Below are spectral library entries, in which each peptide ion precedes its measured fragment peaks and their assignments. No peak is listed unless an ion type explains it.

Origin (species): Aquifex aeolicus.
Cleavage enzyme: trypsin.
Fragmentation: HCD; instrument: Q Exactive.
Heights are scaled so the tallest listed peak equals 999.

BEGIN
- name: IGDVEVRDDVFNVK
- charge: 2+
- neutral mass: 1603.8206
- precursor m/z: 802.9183
#Peak m/z, I, Ion
228.169, 133, y2-H2O
246.181, 577, y2
286.139, 301, b3
360.226, 270, y3
385.209, 190, b4
606.360, 289, y5
660.352, 597, y11++
660.850, 619, y11++ iso1
680.332, 301, b12++
746.381, 179, y13++
794.412, 333, p-NH3++
999.477, 743, b9
1098.538, 659, b10
1245.614, 795, b11
1359.655, 999, b12
1430.724, 453, a13
1458.719, 433, b13
END
Confidence in the match: near certain

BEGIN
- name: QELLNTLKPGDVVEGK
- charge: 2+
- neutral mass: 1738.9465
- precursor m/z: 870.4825
#Peak m/z, I, Ion
204.135, 206, y2
215.139, 83, int(TL)
315.166, 174, y3-H2O
333.175, 142, y3
371.192, 323, b3
432.249, 89, y4
628.845, 104, y12++
741.935, 91, y14++
800.416, 820, y8
861.471, 494, p-H2O++
861.970, 999, p-NH3++
928.508, 352, y9
1041.588, 146, y10
1142.634, 155, y11
1256.681, 316, y12
END
Confidence in the match: near certain

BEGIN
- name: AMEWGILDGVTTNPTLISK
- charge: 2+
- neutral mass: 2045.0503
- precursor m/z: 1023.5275
#Peak m/z, I, Ion
159.091, 216, imm. W
175.090, 206, a2
203.085, 311, b2
234.145, 335, y2
244.108, 137, int(WG)
261.091, 89, int(ME)
332.127, 384, b3
347.229, 244, y3
357.191, 133, int(WGI)
460.313, 96, y4
518.206, 120, b4
547.233, 93, a5
575.227, 410, b5
658.413, 679, y6
660.316, 199, a6
688.311, 360, b6
772.456, 234, y7
801.396, 95, b7
873.500, 199, y8
974.551, 638, y9
1130.640, 582, y11
1245.668, 827, y12
1358.752, 999, y13
1471.828, 154, y14
1528.855, 421, y15
END
Confidence in the match: near certain

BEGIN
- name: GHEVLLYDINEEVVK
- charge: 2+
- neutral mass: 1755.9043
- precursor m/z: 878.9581
#Peak m/z, I, Ion
167.092, 219, a2
195.087, 780, b2
246.181, 107, y2
306.119, 138, b3-H2O
324.129, 999, b3
395.203, 129, a4
423.199, 586, b4
536.282, 465, b5
649.370, 394, b6
812.426, 111, b7
945.487, 280, y8
1108.551, 439, y9
1221.632, 460, y10
1334.712, 394, y11
1433.784, 159, y12
1434.785, 221, y12 iso1
1562.836, 120, y13
END
Confidence in the match: near certain

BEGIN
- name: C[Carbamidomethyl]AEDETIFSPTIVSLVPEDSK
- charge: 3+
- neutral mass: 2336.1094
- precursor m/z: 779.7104
#Peak m/z, I, Ion
234.145, 95, y2
342.129, 125, int(PED)
361.116, 101, b3
575.267, 999, y5
674.335, 286, y6
688.225, 105, b6-H2O
706.233, 105, b6
787.410, 112, y7
801.305, 147, b7-H2O
819.317, 140, b7
874.451, 407, y8
973.520, 310, y9
1035.405, 119, b9-H2O
1053.411, 105, b9
END
Confidence in the match: near certain